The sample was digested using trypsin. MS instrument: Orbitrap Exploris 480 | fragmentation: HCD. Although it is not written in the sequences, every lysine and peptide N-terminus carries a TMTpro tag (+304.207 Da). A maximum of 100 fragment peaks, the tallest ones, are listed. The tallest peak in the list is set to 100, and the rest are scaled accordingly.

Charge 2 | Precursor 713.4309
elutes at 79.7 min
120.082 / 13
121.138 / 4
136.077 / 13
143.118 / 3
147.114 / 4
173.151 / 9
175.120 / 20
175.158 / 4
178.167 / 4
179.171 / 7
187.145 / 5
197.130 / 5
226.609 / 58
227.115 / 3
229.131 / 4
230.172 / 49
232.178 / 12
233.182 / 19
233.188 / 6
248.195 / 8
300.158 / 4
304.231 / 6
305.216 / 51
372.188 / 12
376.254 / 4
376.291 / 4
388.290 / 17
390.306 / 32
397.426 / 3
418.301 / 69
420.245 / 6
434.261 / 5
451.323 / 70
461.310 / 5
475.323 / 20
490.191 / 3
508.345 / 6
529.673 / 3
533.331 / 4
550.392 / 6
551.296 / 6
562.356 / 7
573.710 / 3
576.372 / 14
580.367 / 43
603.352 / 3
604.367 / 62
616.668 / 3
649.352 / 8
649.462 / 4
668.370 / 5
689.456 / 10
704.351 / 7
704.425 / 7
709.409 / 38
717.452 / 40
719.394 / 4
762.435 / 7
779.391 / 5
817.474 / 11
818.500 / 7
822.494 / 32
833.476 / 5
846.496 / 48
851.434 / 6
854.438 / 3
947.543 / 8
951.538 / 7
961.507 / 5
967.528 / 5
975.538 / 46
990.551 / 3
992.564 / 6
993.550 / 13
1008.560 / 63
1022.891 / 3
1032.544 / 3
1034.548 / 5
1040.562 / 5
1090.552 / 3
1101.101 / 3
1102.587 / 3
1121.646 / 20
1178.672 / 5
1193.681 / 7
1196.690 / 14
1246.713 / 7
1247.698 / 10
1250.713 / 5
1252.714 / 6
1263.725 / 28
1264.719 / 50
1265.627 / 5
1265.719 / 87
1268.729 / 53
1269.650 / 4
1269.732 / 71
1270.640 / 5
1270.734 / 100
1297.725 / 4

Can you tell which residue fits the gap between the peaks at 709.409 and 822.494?
Gap 113.085: leucine or isoleucine (L/I), residue mass 113.084.

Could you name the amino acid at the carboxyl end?
Lysine, K.

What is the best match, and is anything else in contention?
LGELEEK [secure, 99%]

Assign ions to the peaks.
451.32 [y1], 418.30 [b1], 1008.56 [y6], 604.37 [b3], 305.22 [cleaved tag], 846.50 [b5], 975.54 [b6], 580.37 [y2], 717.45 [b4], 709.41 [y3], 390.31 [a1], 822.49 [y4], 475.32 [b2], 576.37 [a3], 689.46 [a4], 947.54 [a6], 704.43 [precursor-H2O++], 818.50 [a5], 562.36 [y2-H2O], 951.54 [y5], 300.16 [internal GEL], 990.55 [y6-H2O]

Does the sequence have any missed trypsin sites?
The peptide contains none.

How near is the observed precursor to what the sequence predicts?
The error is +7.0 ppm relative to the theoretical m/z of 713.4259.

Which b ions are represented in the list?
b1, b2, b3, b4, b5 and b6.

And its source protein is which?
Syntaxin-binding protein 5-like (Stxbp5l, Q5DQR4), residues 1149 to 1155.